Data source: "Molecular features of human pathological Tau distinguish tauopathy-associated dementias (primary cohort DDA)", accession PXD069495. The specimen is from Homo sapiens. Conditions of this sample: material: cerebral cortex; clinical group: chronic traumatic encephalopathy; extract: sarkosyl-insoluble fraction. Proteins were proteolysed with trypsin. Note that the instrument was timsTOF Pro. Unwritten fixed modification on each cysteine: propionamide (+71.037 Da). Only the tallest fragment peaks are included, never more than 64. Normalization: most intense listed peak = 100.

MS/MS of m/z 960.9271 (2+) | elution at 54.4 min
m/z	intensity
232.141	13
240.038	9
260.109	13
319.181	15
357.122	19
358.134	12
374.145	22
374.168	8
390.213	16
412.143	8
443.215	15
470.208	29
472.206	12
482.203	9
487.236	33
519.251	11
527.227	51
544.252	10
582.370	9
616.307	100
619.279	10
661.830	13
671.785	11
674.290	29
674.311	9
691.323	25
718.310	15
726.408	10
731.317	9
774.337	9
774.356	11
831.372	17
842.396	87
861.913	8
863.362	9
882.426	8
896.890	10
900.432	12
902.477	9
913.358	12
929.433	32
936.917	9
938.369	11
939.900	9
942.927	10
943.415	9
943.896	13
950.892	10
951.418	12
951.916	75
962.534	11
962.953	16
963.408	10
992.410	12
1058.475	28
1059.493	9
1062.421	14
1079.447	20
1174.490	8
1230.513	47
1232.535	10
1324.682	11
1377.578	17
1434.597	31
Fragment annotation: [(232.141, "y2+ +GR"), (390.213, "y4+ +AS"), (519.251, "y5+ +E"), (616.307, "y6+ +P"), (842.396, "y8+ +PE"), (929.433, "y9+ +S"), (1058.475, "y10+ +E"), (1230.513, "y12+ +GD"), (1377.578, "y13+ +F"), (1434.597, "y14+ +G"), (774.356, "y15++ +L"), (831.372, "y16++ +N"), (896.890, "y17++ +M"), (260.109, "b2+ +QM"), (374.145, "b3+ +N"), (487.236, "b4+ +L"), (544.252, "b5+ +G"), (691.323, "b6+ +F"), (863.362, "b8+ +GD"), (992.410, "b9+ +E"), (1079.447, "b10+ +S"), (357.122, "b3-NH3+"), (470.208, "b4-NH3+"), (527.227, "b5-NH3+"), (674.290, "b6-NH3+"), (731.317, "b7-NH3+"), (1062.421, "b10-NH3+"), (951.916, "precursor-H2O++")]
Call: QMNLGFGDESPEPEASGR (very high)
Monoisotopic mass: 1919.8320 Da
Error: +4.0 ppm
Explained intensity: 67%
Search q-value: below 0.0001
Species: Homo sapiens
Observed mass: 1919.840 Da
Residues whose order the peaks leave open: G7-D8, P11-E12, A15-S16, G17-R18